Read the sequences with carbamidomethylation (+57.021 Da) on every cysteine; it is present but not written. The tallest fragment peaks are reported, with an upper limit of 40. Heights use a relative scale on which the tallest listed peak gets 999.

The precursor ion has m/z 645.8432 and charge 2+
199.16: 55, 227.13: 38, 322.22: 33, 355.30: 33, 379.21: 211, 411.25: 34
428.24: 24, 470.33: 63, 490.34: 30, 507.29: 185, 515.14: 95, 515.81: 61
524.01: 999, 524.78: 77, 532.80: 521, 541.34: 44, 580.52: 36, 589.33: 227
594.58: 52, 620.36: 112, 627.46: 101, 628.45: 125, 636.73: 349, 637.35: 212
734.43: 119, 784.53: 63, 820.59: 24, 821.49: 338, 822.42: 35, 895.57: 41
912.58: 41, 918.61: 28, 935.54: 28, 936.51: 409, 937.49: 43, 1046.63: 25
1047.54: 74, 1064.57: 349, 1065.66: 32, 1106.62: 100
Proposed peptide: LIQDSNLQGHR[Label:13C(6)15N(4)]
Confidence: high, 99%
Also possible: none close
Intensity explained: 84%
From protein: UDP-N-acetylenolpyruvoylglucosamine reductase (murB, A6QF47)
Position in protein: 239-249
Order taken from the database: none
Peak annotations: {"a2+": 199.16, "b2+": 227.13, "y2+": 322.22, "b3+": 355.30, "y3+": 379.21, "y7++": 411.25, "b4+": 470.33, "y4-NH3+": 490.34, "y4+": 507.29, "y9-H2O++": 524.01, "y9++": 532.80, "y10++": 589.33, "y5+": 620.36, "p-H2O++": 636.73, "y6+": 734.43, "b7+": 784.53, "y7+": 821.49, "y7+ M+1": 822.42, "b8-NH3+": 895.57, "b8+": 912.58, "y8-H2O+": 918.61, "y8+": 936.51, "y8+ M+1": 937.49, "y9-H2O+": 1046.63, "y9-NH3+": 1047.54, "y9+": 1064.57, "y9+ M+1": 1065.66, "b10+": 1106.62}

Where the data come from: The biological material was derived from Staphylococcus aureus subsp. aureus str. Newman. Proteins were digested with trypsin. The fragment scans are low resolution (about ±0.5 m/z).